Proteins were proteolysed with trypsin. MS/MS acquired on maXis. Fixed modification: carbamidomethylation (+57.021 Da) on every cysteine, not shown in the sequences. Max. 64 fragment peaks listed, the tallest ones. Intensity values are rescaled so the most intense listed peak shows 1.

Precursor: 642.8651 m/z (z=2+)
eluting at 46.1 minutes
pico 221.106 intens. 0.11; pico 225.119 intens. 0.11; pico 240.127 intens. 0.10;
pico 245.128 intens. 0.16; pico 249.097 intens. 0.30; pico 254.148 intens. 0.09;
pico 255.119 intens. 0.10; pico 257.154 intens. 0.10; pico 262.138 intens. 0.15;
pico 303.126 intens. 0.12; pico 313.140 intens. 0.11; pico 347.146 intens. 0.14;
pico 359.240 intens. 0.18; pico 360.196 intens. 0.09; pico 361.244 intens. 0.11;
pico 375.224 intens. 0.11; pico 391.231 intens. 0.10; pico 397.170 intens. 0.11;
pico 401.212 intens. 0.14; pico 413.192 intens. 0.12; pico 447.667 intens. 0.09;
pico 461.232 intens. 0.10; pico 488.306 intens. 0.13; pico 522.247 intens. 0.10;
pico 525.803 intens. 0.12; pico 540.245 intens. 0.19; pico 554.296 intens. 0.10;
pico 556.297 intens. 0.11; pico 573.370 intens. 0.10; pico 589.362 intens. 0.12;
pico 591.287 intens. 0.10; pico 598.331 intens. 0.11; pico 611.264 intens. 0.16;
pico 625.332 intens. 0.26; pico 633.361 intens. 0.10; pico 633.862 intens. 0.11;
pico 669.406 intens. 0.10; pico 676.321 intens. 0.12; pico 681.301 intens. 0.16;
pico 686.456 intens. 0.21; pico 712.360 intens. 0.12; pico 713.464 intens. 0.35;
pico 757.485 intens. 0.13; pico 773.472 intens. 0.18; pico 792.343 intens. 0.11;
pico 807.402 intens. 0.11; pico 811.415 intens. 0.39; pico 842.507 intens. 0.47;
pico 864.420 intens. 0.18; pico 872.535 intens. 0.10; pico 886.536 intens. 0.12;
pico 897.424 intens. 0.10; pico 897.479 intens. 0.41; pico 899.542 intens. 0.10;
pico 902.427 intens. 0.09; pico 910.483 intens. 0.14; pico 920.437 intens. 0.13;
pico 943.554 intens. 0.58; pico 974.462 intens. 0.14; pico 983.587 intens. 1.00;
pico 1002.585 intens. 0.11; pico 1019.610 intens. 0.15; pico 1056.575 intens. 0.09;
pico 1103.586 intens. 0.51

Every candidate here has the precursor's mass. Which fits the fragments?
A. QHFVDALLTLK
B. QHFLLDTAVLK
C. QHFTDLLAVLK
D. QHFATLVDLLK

A: QHFVDALLTLK. In terms of matched b and y ions, the counts are 6 for A, 3 for B, 3 for C and 4 for D.

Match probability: 0.95
Peak assignments:
b2-NH3	249.097
y3	361.244
b3	413.192
p-H2O^2	633.862
b6-NH3	681.301
y7	773.472
b7	811.415
y8	872.535
y9-NH3	1002.585
y9	1019.610